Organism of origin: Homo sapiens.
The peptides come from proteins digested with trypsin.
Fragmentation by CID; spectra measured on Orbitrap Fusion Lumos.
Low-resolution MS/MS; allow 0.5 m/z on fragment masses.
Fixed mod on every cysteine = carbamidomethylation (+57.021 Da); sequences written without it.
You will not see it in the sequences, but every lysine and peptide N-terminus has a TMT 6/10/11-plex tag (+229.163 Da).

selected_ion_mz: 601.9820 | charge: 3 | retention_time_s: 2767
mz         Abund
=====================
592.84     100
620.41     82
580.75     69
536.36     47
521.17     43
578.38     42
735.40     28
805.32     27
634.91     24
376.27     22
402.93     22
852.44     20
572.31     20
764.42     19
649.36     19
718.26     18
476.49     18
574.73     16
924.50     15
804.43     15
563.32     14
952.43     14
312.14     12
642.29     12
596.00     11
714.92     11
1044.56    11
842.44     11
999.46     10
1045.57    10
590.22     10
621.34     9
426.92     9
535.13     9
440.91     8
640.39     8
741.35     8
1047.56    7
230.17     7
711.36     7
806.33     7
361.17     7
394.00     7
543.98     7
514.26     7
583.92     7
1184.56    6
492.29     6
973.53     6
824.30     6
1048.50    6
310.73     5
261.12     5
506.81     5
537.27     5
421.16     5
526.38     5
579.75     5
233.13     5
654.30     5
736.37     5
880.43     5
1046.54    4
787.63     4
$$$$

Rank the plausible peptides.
{"PGHVPYCDLCK": "99%"}

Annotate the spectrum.
b3++ 261.12 | b4++ 310.73 | y1+ 376.27 | b6++ 440.91 | b7++ or b3+ 521.17 | y2+ 536.36 | y2+ isotope 537.27 | b8++ 578.38 | y7-H2O++ 583.92 | y7++ 592.84 | prec-H2O+++ 596.00 | b4+ 620.41 | b4+ isotope 621.34 | b9++ 634.91 | y8++ 642.29 | y3+ 649.36 | b10++ 714.92 | y4+ 764.42 | b6+ 880.43 | y5+ 924.50 | y7+ 1184.56

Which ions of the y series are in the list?
y1, y2, y3, y4, y5, y7 and y8.

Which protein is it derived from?
Zinc finger FYVE domain-containing protein 1 (ZFYVE1, Q9HBF4), residues 65 to 75.

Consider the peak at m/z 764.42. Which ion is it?
The ion observed at m/z 764.42 is y4+. It represents the last 4 residues (DLCK), charge 1+.

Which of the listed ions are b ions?
b3, b4, b6, b8, b9 and b10.